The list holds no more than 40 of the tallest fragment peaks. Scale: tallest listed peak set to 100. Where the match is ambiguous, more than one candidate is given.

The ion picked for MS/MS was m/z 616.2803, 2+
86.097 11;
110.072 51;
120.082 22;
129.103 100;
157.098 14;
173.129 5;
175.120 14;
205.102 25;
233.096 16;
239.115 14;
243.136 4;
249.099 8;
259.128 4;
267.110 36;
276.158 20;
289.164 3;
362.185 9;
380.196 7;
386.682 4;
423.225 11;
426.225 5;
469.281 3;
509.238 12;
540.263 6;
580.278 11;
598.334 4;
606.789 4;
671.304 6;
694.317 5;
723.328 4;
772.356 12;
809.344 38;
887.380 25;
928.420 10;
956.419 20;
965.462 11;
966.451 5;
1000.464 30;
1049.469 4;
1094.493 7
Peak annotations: {"276.158": "y2 +KE", "423.225": "y3 +F", "723.328": "y6 +AND", "965.462": "y8 +LE", "1094.493": "y9 +E", "267.110": "b2 +HE", "380.196": "b3 +L", "509.238": "b4 +E", "580.278": "b5 +A", "694.317": "b6 +N", "809.344": "b7 +D", "956.419": "b8 +F", "259.128": "y2-NH3", "249.099": "b2-H2O", "362.185": "b3-H2O", "239.115": "a2", "928.420": "a8", "243.136": "int. EL", "86.097": "L/I immonium", "110.072": "H immonium", "120.082": "F immonium"}
Candidate: HELEANDFKE
P(correct): 99%
Molecular formula: C53H78N14O20 | Error: -4.6 ppm | Explained intensity: 52% | Cleavages seen: 8 of 9 | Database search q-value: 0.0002

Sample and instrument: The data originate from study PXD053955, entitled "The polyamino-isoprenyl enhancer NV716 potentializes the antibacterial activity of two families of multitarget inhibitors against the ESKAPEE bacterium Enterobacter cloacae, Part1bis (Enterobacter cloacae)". Taxonomy: Enterobacter cloacae. Recorded for this sample: strain: ATCC 23355; material: cell lysate; extract: streptavidin enrichment of click-labelled proteins. Enzyme: trypsin. The instrument used was Q Exactive Plus. Multiply charged fragments may be listed at their singly charged m/z, since the data were charge-deconvoluted.